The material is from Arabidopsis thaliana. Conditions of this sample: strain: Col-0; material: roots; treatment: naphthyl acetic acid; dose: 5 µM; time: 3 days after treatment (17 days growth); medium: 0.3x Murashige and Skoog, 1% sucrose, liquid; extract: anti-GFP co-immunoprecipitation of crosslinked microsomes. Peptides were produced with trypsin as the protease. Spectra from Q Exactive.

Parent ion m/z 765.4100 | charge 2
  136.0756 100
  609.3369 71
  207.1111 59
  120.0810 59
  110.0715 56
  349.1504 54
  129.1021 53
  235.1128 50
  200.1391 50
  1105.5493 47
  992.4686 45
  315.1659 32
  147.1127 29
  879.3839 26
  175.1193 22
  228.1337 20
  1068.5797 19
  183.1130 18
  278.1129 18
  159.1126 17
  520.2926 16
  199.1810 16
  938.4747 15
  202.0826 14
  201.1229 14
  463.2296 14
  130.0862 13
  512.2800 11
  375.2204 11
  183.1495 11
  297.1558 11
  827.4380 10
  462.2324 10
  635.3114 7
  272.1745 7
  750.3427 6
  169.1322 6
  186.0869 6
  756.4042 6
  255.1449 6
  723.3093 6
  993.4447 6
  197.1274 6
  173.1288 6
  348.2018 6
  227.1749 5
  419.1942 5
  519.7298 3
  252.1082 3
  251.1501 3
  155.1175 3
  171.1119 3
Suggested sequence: AYNILQAFPHLDK [very strong, 99%]
Chemical formula: C72H108N18O19
Precursor error: +1.1 ppm
Bond coverage: 8 of 12
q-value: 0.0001
Residues whose order the peaks leave open: A1-N3, L5-Q6, L11-D12
Ions assigned:
mz,ion
110.0715,imm. H
120.0810,imm. F
129.1021,y1-18
130.0862,y1-17
136.0756,imm. Y
147.1127,y1
199.1810,int IL-28
200.1391,int NI-28
207.1111,a2
227.1749,int IL
228.1337,int NI
251.1501,int HL
278.1129,int YN
348.2018,int PHL
349.1504,b3
375.2204,y3
462.2324,b4
463.2296,int PHLD
512.2800,y4
609.3369,y5
756.4042,y6
827.4380,y7
938.4747,y8-17
1068.5797,y9